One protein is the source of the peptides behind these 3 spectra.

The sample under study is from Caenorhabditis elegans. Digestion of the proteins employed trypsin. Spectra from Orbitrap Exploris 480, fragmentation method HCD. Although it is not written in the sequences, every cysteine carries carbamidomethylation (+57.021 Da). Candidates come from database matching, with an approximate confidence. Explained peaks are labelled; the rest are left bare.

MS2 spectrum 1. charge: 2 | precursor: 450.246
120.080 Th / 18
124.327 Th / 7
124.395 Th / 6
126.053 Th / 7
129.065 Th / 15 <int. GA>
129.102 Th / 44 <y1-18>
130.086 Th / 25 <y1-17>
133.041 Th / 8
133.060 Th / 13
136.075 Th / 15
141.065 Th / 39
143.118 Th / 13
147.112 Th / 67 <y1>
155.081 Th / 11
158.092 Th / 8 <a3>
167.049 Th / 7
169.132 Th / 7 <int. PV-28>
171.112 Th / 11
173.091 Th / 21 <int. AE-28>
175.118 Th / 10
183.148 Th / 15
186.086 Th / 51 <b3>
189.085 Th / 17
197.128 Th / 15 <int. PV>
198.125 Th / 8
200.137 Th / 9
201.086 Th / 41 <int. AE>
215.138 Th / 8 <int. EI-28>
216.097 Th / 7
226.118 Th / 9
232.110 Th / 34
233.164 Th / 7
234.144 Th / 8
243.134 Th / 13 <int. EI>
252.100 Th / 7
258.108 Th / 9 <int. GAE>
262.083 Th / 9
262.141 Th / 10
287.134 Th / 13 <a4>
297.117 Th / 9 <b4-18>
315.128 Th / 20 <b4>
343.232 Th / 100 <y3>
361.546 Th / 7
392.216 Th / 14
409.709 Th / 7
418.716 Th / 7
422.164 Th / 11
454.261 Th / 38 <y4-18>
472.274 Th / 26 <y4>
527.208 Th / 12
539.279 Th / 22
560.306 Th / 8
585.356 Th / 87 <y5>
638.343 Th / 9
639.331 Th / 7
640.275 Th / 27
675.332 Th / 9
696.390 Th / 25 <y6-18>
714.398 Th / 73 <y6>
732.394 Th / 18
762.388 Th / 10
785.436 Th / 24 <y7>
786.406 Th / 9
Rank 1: GGAEIEPVK (99%)

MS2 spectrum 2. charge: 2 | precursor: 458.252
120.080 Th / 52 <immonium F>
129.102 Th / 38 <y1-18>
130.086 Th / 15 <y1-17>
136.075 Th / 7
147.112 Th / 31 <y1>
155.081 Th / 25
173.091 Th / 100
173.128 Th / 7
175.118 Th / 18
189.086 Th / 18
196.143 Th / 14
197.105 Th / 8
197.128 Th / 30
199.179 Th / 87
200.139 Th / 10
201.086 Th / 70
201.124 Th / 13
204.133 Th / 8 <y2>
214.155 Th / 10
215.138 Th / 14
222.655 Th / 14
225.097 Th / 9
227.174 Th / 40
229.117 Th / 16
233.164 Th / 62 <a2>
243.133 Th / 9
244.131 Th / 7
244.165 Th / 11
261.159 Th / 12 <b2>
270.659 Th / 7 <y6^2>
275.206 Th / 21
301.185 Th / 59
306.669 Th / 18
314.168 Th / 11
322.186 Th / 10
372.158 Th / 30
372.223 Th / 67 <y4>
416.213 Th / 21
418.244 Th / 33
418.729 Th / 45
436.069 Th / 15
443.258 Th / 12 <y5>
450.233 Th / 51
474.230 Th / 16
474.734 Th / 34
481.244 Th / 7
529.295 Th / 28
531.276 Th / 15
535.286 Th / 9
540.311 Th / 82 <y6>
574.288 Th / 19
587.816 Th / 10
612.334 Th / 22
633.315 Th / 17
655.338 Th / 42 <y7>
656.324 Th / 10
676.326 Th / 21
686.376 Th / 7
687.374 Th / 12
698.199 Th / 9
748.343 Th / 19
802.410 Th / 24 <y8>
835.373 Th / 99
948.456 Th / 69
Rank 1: IFDPAPAGK (99%)

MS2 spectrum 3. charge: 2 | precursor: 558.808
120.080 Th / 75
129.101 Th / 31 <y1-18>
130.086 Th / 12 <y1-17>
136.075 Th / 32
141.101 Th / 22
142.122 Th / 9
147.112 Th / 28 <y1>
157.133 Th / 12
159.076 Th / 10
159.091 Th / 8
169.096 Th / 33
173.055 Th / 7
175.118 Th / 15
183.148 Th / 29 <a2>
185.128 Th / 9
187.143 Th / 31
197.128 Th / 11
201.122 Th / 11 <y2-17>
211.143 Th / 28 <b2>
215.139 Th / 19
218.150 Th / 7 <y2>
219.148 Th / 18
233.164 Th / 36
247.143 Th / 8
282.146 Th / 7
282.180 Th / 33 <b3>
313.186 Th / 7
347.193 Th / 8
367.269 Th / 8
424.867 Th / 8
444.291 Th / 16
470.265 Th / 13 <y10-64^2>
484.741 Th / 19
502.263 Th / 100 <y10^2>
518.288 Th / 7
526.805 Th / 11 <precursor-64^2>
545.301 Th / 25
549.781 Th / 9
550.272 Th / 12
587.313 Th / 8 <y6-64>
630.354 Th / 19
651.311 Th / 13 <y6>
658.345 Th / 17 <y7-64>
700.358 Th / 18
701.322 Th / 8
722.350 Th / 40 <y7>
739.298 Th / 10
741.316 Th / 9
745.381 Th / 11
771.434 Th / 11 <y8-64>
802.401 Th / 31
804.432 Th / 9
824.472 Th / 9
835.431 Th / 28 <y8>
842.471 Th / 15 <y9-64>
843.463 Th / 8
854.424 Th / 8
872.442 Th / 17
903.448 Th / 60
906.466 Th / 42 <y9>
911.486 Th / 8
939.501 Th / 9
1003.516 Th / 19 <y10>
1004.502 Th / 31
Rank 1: LPALAM[Oxidation]ANTAK (99%)

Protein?
Probable pre-mRNA-splicing factor ATP-dependent RNA helicase mog-5 (mog-5, Q09530).

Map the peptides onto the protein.
LPALAMANTAK (110-120), GGAEIEPVK (427-435), IFDPAPAGK (799-807).

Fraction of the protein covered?
The coverage comes to 29 of 1200 residues, or 2%.